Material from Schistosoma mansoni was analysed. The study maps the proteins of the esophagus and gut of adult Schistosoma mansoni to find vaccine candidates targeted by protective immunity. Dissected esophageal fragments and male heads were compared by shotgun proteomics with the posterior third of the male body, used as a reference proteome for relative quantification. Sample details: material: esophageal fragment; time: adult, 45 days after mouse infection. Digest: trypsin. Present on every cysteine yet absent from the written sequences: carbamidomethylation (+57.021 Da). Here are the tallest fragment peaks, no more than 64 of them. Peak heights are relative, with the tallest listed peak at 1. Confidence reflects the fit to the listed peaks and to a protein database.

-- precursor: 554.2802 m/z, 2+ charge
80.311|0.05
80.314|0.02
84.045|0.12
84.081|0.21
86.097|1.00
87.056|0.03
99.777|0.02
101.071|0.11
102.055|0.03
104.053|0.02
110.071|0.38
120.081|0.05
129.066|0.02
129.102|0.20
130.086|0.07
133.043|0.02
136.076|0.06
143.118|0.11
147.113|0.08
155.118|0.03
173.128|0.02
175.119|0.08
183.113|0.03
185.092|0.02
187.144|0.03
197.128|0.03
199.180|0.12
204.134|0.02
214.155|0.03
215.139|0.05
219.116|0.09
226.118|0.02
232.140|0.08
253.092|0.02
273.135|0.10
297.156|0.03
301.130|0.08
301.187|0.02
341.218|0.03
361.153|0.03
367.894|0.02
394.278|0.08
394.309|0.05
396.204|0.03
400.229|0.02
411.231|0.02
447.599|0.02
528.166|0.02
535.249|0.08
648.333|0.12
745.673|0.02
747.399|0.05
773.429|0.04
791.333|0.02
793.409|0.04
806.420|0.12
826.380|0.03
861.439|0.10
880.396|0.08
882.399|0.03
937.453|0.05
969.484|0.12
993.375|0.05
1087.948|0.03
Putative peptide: M(ox)VNVITSDGR
Match confidence: 90%
PTMs: oxidation on M1
Formula: C44H78N14O17S
Explained intensity: 36%
Cleavages seen: 6 of 9
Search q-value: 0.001
Protein: U6 snRNA-associated Sm-like protein LSm8 (LSM8, A0A3Q0KTE3)
Taxon: Schistosoma mansoni
Neutral mass: 1106.546 Da
Fragment assignments: 86.097 is imm L/I, 87.056 is imm N, 104.053 is imm M, 175.119 is y(1), 183.113 is b(2)-CH4SO, 219.116 is a(2), 232.140 is y(2), 297.156 is b(3)-CH4SO, 361.153 is b(3), 535.249 is y(5), 648.333 is y(6), 747.399 is y(7), 861.439 is y(8)